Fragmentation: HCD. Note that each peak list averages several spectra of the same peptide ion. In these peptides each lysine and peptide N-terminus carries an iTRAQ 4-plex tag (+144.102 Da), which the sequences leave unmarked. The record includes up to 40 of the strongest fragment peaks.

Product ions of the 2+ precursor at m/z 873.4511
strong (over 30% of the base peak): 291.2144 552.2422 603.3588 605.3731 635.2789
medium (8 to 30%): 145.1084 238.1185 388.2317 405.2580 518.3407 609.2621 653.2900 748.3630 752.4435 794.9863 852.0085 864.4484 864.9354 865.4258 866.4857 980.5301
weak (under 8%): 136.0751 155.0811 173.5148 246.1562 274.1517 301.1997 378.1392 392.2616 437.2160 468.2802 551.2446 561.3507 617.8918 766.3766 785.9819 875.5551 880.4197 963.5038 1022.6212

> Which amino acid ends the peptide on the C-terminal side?
K, that is, lysine.

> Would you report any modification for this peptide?
No, none.

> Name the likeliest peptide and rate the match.
EYDTINNFSLNK
Assignment confidence: 0.99
Other contenders: none

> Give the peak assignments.
552.2422: b3
291.2144: y1
605.3731: y4
635.2789: b4-H2O
405.2580: y2
864.9354: prec-NH3++
518.3407: y3
653.2900: b4
145.1084: tag ion
388.2317: y2-NH3
752.4435: y5
865.4258: prec-NH3++ isotope
864.4484: prec-H2O++
866.4857: y6
748.3630: b5-H2O
980.5301: y7
766.3766: b5
437.2160: b2
880.4197: b6
963.5038: y7-NH3
246.1562: a1
136.0751: Y immonium
274.1517: b1